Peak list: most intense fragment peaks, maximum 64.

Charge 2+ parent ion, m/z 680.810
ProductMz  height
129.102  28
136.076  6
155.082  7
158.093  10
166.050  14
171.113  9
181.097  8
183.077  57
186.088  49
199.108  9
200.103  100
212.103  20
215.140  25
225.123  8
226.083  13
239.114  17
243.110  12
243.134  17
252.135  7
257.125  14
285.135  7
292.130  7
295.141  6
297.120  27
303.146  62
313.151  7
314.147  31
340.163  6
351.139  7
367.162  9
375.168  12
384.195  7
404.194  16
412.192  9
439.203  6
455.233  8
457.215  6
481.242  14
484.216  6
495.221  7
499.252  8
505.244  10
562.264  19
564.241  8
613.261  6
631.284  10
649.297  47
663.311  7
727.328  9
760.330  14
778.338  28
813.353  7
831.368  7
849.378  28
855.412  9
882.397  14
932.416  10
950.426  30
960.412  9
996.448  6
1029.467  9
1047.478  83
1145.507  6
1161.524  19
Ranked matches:
1. AQNPTAESGTTHF	99%
Share of listed intensity explained: 65%; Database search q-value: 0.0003; Protein match: Pre-mRNA-processing factor 17 (prp-17, O44729); Species: Caenorhabditis elegans; Stretches of unproven order: A1-Q2, H12-F13
Fragment ions:
171.113: int PT-28
181.097: int PT-18
183.077: b2-17
199.108: int PT
200.103: b2
212.103: int NP
239.114: int TH
243.110: int QN
285.135: y2-18
295.141: int NPT-18
297.120: b3-17
303.146: y2
313.151: int NPT
314.147: b3
340.163: int QNP
404.194: y3
495.221: b5-17
505.244: y4
562.264: y5
631.284: y6-18
649.297: y6
760.330: y7-18
778.338: y7
831.368: y8-18
849.378: y8
932.416: y9-18
950.426: y9
1029.467: y10-18
1047.478: y10
1161.524: y11

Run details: Sample: Caenorhabditis elegans. Sample details: strain: syp-4::ha(ie29); gfp::cosa-1(meIs8); genotype: HA-tagged SYP-4, GFP-tagged COSA-1; material: meiotic nuclei from germline; time: young adult (48 hours after L1); medium: peptone-enriched nematode growth medium with E. coli OP50; treatment: bait: anti-HA antibody (SYP-4::HA); extract: anti-HA immunoprecipitation, in-gel digestion. Protein cleavage by chymotrypsin.